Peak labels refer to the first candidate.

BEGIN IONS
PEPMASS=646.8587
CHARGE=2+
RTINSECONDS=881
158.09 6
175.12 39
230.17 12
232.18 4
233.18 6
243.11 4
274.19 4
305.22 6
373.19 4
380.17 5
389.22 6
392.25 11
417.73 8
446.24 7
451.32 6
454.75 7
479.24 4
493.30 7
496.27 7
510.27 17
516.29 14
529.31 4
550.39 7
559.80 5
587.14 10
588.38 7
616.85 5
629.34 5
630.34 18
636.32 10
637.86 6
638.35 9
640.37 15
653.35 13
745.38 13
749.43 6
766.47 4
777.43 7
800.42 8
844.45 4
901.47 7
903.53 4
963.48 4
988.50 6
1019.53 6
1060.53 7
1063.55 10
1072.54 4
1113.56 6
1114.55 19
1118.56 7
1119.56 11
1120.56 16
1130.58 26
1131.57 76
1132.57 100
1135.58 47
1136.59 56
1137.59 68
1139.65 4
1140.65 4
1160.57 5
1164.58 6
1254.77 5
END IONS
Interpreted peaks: y1 at 175.12, y2 at 274.19, y5 at 516.29, y6 at 653.35, y7 at 800.42, y8 at 901.47, b1 at 392.25, b2 at 493.30, b3 at 640.37, b4 at 777.43, b4++ at 389.22, b5++ at 417.73, b6++ at 446.24, b7 at 1019.53, b7++ at 510.27, b8++ at 559.80, y1-NH3 at 158.09, y6-NH3 at 636.32, a4 at 749.43, precursor-H2O++ at 637.86, precursor-NH3++ at 638.35, GGQ internal at 243.11, HGGQ internal at 380.17, tag ion at 305.22
Candidate peptides:
1. (tmtpro)-STFHGGQVR: 99%
Molecular formula: C50[13C]7H90N16[15N]2O16
Mass error: +5.5 ppm
Intensity explained: 27%
Bond coverage: 8 of 8
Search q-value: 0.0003
Protein match: MAP/microtubule affinity-regulating kinase 4 (Mark4, Q8CIP4)
Location: 567-575
Organism: Mus musculus
Observed mass: 1291.703 Da

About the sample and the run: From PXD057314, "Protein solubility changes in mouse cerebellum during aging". Sample: Mus musculus. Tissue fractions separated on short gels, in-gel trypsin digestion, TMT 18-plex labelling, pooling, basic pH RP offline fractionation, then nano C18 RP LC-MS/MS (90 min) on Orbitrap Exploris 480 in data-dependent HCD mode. The sample: run type: fraction series; material: cerebellum; fraction: 64. The proteins had been digested by trypsin. The mass spectrometer used was Orbitrap Exploris 480, with HCD as the fragmentation method.